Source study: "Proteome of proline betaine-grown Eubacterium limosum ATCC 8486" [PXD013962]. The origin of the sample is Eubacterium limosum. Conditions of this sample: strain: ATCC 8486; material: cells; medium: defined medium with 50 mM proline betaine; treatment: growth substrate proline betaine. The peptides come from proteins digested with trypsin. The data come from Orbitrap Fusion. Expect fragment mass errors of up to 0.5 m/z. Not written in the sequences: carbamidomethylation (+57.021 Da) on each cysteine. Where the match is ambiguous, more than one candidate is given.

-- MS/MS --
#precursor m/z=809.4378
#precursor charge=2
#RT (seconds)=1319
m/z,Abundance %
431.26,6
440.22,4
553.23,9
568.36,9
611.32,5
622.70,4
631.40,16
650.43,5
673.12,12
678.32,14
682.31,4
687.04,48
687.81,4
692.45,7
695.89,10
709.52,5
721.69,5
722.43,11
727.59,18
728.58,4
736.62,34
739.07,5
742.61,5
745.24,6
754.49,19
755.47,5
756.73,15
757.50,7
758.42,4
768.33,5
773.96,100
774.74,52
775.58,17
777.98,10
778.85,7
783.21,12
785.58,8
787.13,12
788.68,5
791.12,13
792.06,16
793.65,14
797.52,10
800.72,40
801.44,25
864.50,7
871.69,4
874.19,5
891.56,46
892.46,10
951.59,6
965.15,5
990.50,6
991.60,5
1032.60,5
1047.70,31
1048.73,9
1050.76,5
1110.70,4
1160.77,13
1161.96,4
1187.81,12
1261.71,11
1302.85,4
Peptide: NLETLGVHSVHNAVK
Estimated probability: 0.99
Modified residues: none
Formula: C70H116N22O22
Intensity explained: 46%
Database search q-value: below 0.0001
From protein: Phosphonoacetaldehyde hydrolase (phnX, A0AAC9QWH4)
Observed mass: 1616.861 Da
Order taken from the database: N1-L2, G6-V7, N12-V14
Fragment ions:
ion	m/z
y4	431.26
b4-H2O	440.22
y5	568.36
b6-NH3	611.32
y12^2	631.40
y6-NH3	650.43
b13^2 or y13-H2O^2	687.04
y13^2	695.89
b7-H2O	709.52
b7	727.59
b7 isotope	728.58
b14^2	736.62
y7	754.49
y7 isotope	755.47
precursor-H2O^2	800.72
b8	864.50
y8	891.56
y8 isotope	892.46
b9	951.59
b10-H2O	1032.60
y10	1047.70
y10 isotope	1048.73
b10	1050.76
y11	1160.77
y11 isotope	1161.96
b11	1187.81
y12	1261.71